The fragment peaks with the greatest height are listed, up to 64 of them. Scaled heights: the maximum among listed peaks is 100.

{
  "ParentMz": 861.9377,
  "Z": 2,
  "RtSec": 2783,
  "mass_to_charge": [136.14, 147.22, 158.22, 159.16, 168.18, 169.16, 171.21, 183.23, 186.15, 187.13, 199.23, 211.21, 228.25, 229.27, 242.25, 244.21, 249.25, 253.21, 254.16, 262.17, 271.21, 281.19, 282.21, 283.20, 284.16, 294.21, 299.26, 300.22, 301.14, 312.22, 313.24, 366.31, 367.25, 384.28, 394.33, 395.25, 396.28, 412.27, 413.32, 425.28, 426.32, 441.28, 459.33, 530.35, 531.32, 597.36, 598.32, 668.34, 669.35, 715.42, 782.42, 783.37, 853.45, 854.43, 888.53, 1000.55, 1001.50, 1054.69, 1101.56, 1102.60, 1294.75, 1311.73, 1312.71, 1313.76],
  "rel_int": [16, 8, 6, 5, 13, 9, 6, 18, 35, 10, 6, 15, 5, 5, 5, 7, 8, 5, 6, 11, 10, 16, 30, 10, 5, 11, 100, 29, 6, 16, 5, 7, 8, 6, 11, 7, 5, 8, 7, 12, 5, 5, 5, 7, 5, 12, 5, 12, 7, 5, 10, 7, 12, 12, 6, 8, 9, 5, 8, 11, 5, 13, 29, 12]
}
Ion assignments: 147.22 y1 +K | 262.17 y2 +D | 425.28 y3 +Y | 597.36 y5 +GD | 668.34 y6 +A | 782.42 y7 +N | 853.45 y8 +A | 1000.55 y9 +F | 1101.56 y10 +T | 1311.73 y12 +PL | 186.15 b2 +QG | 299.26 b3 +L | 412.27 b4 +L | 244.21 y2-H2O | 1294.75 y12-NH3 | 168.18 b2-H2O | 281.19 b3-H2O | 282.21 b3-NH3 | 394.33 b4-H2O | 158.22 a2 | 271.21 a3 | 384.28 a4 | 136.14 immonium Y | 598.32 y5 isotope | 669.35 y6 isotope
Sequence: QGLLPLTFANAGDYDK
Posterior probability: 0.99
Monoisotopic mass: 1721.8625 Da
Cleavages seen: 12 of 15
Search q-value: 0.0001
Protein: Aconitate hydratase, mitochondrial (408446, A0A7M7R2P2)
Protein's organism: Apis mellifera
Neutral mass: 1721.861 Da

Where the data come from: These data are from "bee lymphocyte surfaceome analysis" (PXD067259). Taxon: Apis mellifera. The enzyme used for digestion was trypsin. Mass spectrometer: Orbitrap Exploris 240. Fragmentation method: HCD. Fragments were measured at unit resolution, so match them within 0.5 m/z.